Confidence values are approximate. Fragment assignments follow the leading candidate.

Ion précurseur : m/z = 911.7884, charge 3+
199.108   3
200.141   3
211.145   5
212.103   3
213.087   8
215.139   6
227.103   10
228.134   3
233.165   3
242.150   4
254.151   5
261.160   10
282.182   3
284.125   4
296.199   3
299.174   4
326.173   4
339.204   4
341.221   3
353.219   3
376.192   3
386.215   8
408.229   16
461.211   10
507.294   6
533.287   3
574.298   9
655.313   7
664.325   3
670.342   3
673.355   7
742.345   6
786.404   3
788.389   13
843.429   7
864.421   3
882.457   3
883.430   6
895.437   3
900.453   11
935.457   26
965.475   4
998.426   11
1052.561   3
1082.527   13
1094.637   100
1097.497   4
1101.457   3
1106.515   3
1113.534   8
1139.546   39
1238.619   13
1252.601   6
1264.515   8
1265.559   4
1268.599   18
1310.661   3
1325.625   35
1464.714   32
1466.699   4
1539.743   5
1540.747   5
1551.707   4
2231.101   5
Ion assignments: {"y3 +PNR": 386.215, "y4 +F": 533.287, "y5 +H": 670.342, "y9": 1113.534, "y11 +PD": 1325.625, "y13 +TL": 1539.743, "y22^2": 1310.661, "b2 +IT": 215.139, "y13 13C": 1540.747}
Assignment: ITFTNEEFLVTLPDGSE(cam)IHFPNR
Estimated confidence: less likely, 30%
Next best: none
Measured neutral mass: 2732.343 Da

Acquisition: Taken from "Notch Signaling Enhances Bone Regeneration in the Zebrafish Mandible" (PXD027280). This one is from Danio rerio. Sample conditions: material: regenerating mandible tissue. Protein digestion was performed with trypsin. Run on Q Exactive HF. Where isotope peaks gave a fragment's charge, it was converted to its singly charged m/z.